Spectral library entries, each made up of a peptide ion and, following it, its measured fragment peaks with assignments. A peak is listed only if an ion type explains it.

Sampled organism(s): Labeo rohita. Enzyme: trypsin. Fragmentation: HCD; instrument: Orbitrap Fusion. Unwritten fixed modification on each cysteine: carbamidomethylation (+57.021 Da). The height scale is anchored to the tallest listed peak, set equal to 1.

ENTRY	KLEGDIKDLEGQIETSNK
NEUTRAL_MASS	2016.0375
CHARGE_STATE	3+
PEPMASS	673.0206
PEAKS
129.101; 1.000 (y1-H2O)
130.085; 0.139 (y1-NH3)
147.112; 0.230 (y1)
242.185; 0.107 (b2)
261.155; 0.101 (y2)
449.231; 0.179 (y4)
450.239; 0.220 (b8++)
543.269; 0.109 (b5)
578.275; 0.235 (y5)
655.328; 0.103 (b12-NH3++)
656.347; 0.173 (b6)
667.339; 0.121 (precursor-NH3+++)
667.674; 0.198 (precursor-NH3+++ isotope)
691.357; 0.154 (y6)
876.434; 0.326 (y8)
888.425; 0.180 (y16++)
888.931; 0.226 (y16++ isotope)
944.966; 0.147 (y17++)
1005.475; 0.196 (y9)
1233.575; 0.127 (y11)
How sure: 99%

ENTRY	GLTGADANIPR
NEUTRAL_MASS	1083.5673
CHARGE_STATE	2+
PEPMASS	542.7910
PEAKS
143.116; 1.000 (a2)
159.075; 0.333 (internal-TG)
171.111; 0.490 (b2)
175.117; 0.251 (y1)
211.142; 0.260 (internal-IP)
230.111; 0.246 (internal-TGA)
272.169; 0.714 (y2)
311.169; 0.172 (b4-H2O)
499.296; 0.306 (y4)
533.783; 0.174 (precursor-H2O++)
570.331; 0.652 (y5)
685.359; 0.843 (y6)
756.391; 0.522 (y7)
914.461; 0.707 (y9)
How sure: 99%

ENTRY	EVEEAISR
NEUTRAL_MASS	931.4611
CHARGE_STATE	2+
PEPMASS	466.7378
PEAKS
102.054; 0.330 (a1)
175.117; 0.324 (y1)
201.122; 0.898 (a2)
211.106; 0.257 (b2-H2O)
229.117; 0.136 (b2)
241.080; 0.192 (internal-EE-H2O)
245.122; 0.139 (y2-NH3)
259.090; 0.199 (internal-EE)
262.149; 0.688 (y2)
330.128; 0.099 (internal-EEA)
340.148; 0.115 (b3-H2O)
375.232; 0.353 (y3)
446.269; 0.712 (y4)
557.297; 0.113 (y5-H2O)
575.311; 0.617 (y5)
686.342; 0.191 (y6-H2O)
704.352; 1.000 (y6)
How sure: 99%

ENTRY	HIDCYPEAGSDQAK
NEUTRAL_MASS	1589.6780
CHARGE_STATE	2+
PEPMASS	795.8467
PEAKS
110.070; 0.576 (immonium H)
129.101; 0.154 (y1-H2O)
130.085; 0.086 (y1-NH3)
147.111; 0.128 (y1)
223.153; 1.000 (a2)
251.148; 0.634 (b2)
328.195; 0.137 (y3-H2O)
348.165; 0.142 (b3-H2O)
366.175; 0.137 (b3)
526.205; 0.148 (b4)
605.278; 0.153 (y6)
661.269; 0.148 (a5)
676.319; 0.169 (y7)
689.269; 0.275 (b5)
902.411; 0.678 (y9)
1065.482; 0.160 (y10)
1340.530; 0.470 (y12)
1341.531; 0.499 (y12 isotope)
How sure: 99%